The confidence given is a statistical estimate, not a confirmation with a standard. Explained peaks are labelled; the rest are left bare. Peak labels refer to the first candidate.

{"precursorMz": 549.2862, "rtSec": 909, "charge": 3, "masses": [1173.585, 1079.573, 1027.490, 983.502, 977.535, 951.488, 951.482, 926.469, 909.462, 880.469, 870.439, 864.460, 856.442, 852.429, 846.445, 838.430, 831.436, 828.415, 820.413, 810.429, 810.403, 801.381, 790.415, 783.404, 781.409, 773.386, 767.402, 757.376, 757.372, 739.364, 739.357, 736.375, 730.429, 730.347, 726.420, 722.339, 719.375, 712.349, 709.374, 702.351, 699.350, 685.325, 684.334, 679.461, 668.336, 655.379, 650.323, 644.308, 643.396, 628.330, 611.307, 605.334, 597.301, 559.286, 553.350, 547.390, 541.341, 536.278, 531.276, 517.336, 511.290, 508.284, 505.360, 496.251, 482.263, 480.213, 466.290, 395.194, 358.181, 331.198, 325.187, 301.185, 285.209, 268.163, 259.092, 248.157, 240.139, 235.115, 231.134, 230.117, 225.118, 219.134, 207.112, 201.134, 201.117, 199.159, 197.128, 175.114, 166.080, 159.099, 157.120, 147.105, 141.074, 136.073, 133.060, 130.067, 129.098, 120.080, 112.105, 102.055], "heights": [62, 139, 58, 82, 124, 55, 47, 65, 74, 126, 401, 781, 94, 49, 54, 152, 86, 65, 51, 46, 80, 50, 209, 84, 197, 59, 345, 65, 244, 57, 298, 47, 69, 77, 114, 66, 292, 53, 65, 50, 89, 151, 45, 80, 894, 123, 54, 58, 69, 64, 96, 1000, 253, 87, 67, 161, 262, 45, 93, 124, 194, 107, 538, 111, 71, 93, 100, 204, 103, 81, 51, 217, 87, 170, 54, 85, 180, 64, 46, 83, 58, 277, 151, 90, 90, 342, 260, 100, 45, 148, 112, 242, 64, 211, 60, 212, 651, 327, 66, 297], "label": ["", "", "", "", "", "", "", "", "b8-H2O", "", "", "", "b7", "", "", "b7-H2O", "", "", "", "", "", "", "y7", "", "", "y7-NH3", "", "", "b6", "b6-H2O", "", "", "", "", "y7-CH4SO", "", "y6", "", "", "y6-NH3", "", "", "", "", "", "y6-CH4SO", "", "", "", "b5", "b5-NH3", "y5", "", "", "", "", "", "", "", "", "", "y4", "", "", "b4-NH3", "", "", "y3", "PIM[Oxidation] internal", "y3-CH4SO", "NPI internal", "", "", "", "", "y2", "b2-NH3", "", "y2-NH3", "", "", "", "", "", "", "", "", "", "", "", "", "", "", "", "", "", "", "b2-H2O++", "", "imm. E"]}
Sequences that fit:
1. QKELEEVANPIM[Oxidation]TK | very high
PTMs: oxidation on M12 | Matched intensity: 27% | Backbone bonds with an ion: 8 of 13 | Neutral mass: 1644.837 Da | Stretches of unproven order: Q1-E5, T13-K14

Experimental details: Proteins were subjected to digestion with trypsin.